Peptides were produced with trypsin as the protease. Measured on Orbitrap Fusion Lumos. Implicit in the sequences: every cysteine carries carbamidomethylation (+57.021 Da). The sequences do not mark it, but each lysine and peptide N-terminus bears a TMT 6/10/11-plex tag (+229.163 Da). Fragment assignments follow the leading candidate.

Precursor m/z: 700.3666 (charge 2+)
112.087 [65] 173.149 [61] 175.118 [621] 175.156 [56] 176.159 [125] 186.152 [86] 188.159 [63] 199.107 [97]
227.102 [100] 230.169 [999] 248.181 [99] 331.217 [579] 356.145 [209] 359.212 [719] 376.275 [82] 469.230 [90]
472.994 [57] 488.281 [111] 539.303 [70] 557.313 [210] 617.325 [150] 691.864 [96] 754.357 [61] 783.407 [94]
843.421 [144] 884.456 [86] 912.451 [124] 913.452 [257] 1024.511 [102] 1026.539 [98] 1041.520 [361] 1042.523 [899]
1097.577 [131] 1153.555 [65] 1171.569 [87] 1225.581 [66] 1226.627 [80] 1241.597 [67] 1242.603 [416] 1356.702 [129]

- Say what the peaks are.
  y(1) +R at 175.118; y(4) +LAE at 488.281; y(5) +E at 617.325; y(7) +PE at 843.421; y(9) +PT at 1041.520; b(1) +E at 359.212; b(3) +PT at 557.313; b(5) +PE at 783.407; b(6) +E at 912.451; b(3)-H2O at 539.303; a(1) at 331.217; a(6) at 884.456; int. PT at 199.107; int. PE at 227.102; int. PEE at 356.145; int. PEEL at 469.230; imm R-NH3 at 112.087; whole tag at 230.169

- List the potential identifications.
  EPTPEELAER
Reliability: 99%

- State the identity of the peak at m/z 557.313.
  The peak at m/z 557.313 is assigned to b(3), which represents the first 3 residues (EPT), charge 1+.